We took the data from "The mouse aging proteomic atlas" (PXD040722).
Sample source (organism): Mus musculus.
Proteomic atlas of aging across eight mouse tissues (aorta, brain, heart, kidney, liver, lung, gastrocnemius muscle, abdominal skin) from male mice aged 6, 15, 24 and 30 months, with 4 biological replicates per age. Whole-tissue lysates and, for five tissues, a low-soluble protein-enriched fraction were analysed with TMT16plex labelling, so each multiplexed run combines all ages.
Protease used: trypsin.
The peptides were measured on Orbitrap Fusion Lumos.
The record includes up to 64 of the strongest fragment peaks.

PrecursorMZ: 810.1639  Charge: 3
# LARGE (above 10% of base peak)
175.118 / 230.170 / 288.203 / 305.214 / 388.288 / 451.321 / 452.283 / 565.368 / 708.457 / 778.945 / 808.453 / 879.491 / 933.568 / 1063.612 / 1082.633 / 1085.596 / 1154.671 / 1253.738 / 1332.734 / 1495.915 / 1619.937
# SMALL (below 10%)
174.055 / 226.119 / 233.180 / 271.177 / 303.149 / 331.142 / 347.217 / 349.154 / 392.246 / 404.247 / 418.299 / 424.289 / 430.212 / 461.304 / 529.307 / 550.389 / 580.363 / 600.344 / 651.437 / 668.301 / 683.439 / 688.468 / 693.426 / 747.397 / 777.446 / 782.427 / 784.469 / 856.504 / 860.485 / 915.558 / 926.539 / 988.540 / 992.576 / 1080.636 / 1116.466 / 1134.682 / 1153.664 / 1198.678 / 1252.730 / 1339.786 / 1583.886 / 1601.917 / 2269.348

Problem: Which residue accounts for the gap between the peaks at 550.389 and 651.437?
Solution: Spacing 101.048 -> threonine (T), residue mass 101.048.

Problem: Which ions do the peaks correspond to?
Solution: 451.321 -> y1+ +K(+304.21), 550.389 -> y2+ +V, 651.437 -> y3+ +T, 708.457 -> y4+ +G, 933.568 -> y6+ +PQ, 683.439 -> y7++ +K(+304.21), 452.283 -> b1+ +(+304.21)-F, 565.368 -> b2+ +L, 693.426 -> b3+ +Q, 808.453 -> b4+ +D, 879.491 -> b5+ +A, 992.576 -> b6+ +L, 1063.612 -> b7+ +A, 1495.915 -> b8+ +K(+304.21), 915.558 -> y6-H2O+, 424.289 -> a1+, 688.468 -> int. ALAK(+304.21), 305.214 -> tag ion

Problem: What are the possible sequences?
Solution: (+304.21)-FLQDALAK(+304.21)PQGTVK(+304.21)
ID confidence: 0.99

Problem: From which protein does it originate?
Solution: Aspartate--tRNA ligase, mitochondrial (Dars2, Q8BIP0), residues 354 to 367.

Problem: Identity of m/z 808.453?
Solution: The signal at m/z 808.453 is annotated b4+: the first 4 residues (FLQD), charge 1+.